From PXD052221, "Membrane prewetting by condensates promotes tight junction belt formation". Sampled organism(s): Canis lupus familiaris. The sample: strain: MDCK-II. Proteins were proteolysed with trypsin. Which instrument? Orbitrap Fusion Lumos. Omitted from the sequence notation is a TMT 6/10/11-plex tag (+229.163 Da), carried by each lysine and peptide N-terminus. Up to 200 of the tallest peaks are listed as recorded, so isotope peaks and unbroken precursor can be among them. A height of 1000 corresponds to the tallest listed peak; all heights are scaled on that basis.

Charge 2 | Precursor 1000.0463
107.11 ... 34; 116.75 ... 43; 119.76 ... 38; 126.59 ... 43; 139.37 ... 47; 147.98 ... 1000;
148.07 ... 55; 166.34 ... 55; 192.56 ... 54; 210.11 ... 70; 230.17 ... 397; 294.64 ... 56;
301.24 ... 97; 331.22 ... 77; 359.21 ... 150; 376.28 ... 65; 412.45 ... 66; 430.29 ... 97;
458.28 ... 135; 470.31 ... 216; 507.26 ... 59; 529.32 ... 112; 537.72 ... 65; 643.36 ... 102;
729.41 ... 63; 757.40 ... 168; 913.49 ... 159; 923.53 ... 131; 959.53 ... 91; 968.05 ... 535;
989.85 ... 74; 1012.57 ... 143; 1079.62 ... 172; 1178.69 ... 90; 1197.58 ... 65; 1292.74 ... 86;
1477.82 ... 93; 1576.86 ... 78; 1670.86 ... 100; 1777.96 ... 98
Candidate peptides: {"EVANNVGVPLQDLM[+15.9949]VR": "90%"}
PTMs: oxidation on M14; Monoisotopic mass: 1998.0771 Da; Bonds covered: 7 of 15; Measured neutral mass: 1998.078 Da
Ions assigned: 230.17: whole tag, 331.22: a1+, 359.21: b1+, 430.29: a2+, 458.28: b2+, 470.31: y4-CH4SO+, 529.32: b3+, 643.36: b4+, 729.41: a5+, 757.40: b5+, 913.49: b7+, 923.53: y8-CH4SO+, 968.05: parent-CH4SO++, 1012.57: b8+, 1079.62: y10-CH4SO+, 1178.69: y11-CH4SO+, 1292.74: y12-CH4SO+, 1477.82: y14-CH4SO+